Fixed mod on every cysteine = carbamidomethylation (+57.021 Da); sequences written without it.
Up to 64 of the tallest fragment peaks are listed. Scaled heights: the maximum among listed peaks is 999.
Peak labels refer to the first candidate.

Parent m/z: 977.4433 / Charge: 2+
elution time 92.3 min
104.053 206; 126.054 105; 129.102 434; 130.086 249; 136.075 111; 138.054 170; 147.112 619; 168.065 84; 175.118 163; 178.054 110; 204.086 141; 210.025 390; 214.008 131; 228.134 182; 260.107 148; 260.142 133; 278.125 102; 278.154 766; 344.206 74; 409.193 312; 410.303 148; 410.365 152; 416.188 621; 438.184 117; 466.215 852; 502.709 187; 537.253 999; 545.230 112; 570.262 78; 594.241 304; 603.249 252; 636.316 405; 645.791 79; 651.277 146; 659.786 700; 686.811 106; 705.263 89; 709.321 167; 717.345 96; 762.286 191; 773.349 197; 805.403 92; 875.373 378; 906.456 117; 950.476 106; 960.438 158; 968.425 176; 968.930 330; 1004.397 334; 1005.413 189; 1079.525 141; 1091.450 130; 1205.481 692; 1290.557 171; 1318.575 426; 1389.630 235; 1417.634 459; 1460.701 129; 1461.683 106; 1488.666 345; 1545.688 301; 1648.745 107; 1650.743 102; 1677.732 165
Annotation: y1 = 147.112, y2 = 278.154, y3 = 409.193, y4 = 466.215, y5 = 537.253, y6 = 636.316, y9 = 950.476, y10 = 1079.525, b4 = 416.188, b5 = 545.230, b6 = 705.263, b7 = 762.286, b8 = 875.373, b9 = 1004.397, b9(2+) = 502.709, b10 = 1091.450, b11 = 1205.481, b11(2+) = 603.249, b12 = 1318.575, b12(2+) = 659.786, b13 = 1417.634, b13(2+) = 709.321, b14 = 1488.666, b15 = 1545.688, b15(2+) = 773.349, y1-H2O = 129.102, y1-NH3 = 130.086, y2-H2O = 260.142, b11-H2O(2+) = 594.241, b12-NH3(2+) = 651.277, a13 = 1389.630, parent-H2O(2+) = 968.425, parent-NH3(2+) = 968.930, int. NI = 228.134, int. AGM = 260.107, imm(M) = 104.053
Top hit: RGSDECGIESNIVAGMMK
Conf.: 99%
Modifications: only the fixed ones | Formula: C77H132N24O29S3 | Theoretical neutral mass: 1952.8754 Da | Explained intensity: 77% | Termini: one end was not made by the enzyme | Stretches of unproven order: R1-D4

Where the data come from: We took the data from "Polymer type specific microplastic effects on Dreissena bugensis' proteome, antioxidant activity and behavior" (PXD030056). The sample is from Dreissena rostriformis bugensis. Protein cleavage by trypsin. Acquisition was done on Q Exactive HF-X.